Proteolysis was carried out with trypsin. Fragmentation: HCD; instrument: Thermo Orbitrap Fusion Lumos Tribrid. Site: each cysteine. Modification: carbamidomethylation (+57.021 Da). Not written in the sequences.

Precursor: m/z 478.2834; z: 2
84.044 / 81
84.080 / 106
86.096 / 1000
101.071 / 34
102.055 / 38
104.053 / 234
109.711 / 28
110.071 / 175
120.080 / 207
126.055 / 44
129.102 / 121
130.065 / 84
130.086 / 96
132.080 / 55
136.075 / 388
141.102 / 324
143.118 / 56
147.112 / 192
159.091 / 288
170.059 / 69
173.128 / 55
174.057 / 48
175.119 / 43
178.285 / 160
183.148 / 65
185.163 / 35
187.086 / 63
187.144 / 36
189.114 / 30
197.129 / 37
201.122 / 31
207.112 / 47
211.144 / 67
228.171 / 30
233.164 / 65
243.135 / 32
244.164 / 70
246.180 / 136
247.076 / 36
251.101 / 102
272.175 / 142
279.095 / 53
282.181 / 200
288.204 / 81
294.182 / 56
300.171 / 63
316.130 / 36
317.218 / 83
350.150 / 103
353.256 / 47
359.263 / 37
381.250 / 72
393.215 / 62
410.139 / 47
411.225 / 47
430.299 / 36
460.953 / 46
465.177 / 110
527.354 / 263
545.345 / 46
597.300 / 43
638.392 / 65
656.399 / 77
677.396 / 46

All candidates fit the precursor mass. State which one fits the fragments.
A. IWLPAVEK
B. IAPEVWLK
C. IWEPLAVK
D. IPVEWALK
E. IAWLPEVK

Best fit: C

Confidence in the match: confident, 99%
Marked peaks: y1 at 147.112; y2 at 246.180; y3 at 317.218; y4 at 430.299; y5 at 527.354; y6 at 656.399; b2 at 300.171; y1-H2O at 129.102; y1-NH3 at 130.086; y2-H2O at 228.171; y6-H2O at 638.392; a2 at 272.175; internal PLA at 282.181; internal PLAV at 381.250; internal EPLA at 411.225; E-H2O immonium at 84.044; K-NH3 immonium at 84.080; L/I immonium at 86.096; E immonium at 102.055; W immonium at 159.091